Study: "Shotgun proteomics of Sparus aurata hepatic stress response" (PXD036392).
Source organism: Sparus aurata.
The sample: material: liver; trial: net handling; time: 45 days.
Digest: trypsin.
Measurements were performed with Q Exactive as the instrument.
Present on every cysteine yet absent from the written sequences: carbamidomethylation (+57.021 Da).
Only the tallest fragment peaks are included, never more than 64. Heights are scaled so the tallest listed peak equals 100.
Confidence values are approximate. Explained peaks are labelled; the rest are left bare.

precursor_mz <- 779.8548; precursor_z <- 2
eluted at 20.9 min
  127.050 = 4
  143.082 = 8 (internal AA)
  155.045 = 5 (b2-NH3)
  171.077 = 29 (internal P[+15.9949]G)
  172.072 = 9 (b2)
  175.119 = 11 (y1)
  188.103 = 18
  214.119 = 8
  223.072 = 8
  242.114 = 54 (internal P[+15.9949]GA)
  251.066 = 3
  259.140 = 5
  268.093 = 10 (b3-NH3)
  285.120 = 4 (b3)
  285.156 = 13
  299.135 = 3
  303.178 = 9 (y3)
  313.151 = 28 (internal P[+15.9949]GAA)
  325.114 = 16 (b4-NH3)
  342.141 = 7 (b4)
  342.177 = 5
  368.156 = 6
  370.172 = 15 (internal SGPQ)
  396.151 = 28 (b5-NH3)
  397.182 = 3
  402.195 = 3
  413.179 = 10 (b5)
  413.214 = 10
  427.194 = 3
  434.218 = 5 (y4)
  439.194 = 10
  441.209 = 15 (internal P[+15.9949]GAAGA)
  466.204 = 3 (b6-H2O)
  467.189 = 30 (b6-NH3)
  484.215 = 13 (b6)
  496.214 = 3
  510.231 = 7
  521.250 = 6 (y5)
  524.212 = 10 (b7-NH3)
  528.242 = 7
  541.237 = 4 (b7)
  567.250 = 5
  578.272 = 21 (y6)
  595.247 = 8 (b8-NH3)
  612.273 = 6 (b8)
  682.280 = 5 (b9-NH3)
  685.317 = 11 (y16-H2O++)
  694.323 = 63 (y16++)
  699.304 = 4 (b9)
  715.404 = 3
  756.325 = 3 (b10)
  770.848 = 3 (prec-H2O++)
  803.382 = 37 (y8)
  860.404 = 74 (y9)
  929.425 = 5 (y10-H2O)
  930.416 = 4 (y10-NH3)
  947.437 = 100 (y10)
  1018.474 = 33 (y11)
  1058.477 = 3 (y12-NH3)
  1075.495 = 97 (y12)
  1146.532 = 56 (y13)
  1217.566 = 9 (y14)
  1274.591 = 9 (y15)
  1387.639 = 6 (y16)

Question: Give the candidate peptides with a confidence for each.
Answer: GNP[+15.9949]GAAGASGPQGSMGAR
Conf.: good, 90%

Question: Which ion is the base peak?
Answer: The signal at m/z 947.437 corresponds to y10, namely the last 10 residues (SGPQGSMGAR), charge 1+.

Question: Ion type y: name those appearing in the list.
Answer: y1, y3, y4, y5, y6, y8, y9, y10, y11, y12, y13, y14, y15 and y16.

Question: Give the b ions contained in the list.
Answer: b2, b3, b4, b5, b6, b7, b8, b9 and b10.